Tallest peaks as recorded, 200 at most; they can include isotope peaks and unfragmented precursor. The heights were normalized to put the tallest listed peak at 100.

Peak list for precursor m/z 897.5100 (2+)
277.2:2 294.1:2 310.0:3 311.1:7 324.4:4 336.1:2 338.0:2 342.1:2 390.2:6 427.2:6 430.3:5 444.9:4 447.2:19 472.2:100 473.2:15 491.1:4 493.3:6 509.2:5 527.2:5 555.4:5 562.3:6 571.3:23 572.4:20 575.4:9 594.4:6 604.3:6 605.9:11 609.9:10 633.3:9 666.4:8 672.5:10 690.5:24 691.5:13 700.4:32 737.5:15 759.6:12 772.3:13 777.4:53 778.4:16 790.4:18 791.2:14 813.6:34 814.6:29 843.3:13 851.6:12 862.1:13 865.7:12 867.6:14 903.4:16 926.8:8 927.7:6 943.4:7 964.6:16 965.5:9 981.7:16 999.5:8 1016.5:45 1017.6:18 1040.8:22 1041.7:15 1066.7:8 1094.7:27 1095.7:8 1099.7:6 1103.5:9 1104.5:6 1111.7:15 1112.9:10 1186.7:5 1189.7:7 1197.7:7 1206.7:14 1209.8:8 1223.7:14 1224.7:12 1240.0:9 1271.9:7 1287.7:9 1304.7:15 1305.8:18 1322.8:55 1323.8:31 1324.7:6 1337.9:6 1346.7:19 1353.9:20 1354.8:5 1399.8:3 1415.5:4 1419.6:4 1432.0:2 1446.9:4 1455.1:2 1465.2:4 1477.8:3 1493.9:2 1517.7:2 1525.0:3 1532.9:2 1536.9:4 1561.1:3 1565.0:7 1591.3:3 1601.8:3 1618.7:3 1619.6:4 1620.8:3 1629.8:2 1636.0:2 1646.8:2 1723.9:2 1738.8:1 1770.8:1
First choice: LDIVNQANIIEVPISR
Match probability: 99%
Close rivals: none in contention
Modifications: none
Formula: C79H136N22O25
Calculated monoisotopic mass: 1793.0047 Da
Precursor error: +0.4 ppm
Explained intensity: 46%
Cleavages seen: 11 of 15
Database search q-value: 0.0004
Observed mass: 1793.005 Da
Fragment annotation:
| m/z | ion |
|---|---|
| 324.4 | b3-H2O |
| 342.1 | b3 |
| 472.2 | y4 |
| 473.2 | y4 iso1 |
| 555.4 | b5 |
| 571.3 | y5 |
| 666.4 | b6-NH3 |
| 700.4 | y6 |
| 737.5 | b7-NH3 |
| 813.6 | y7 |
| 851.6 | b8-NH3 |
| 926.8 | y8 |
| 964.6 | b9-NH3 |
| 965.5 | b9-NH3 iso1 |
| 981.7 | b9 |
| 1040.8 | y9 |
| 1041.7 | y9 iso1 |
| 1066.7 | a10 |
| 1094.7 | b10 |
| 1095.7 | b10 iso1 |
| 1111.7 | y10 |
| 1206.7 | b11-NH3 |
| 1223.7 | b11 |
| 1224.7 | b11 iso1 |
| 1304.7 | b12-H2O |
| 1305.8 | b12-NH3 |
| 1322.8 | b12 |
| 1323.8 | b12 iso1 |
| 1353.9 | y12 |
| 1354.8 | y12 iso1 |
| 1532.9 | b14 |
| 1601.8 | b15-H2O |

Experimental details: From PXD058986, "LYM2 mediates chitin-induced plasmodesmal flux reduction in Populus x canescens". Sample species: Populus tremula x Populus alba. The sample: strain: INRA 717-1B4; material: leaf; extract: chitin bead affinity pull-down, SDS-PAGE gel slice in-gel tryptic digest. Proteolysis was carried out with trypsin. Data acquired on LTQ Orbitrap Velos. Fragment m/z values are accurate only to about 0.5.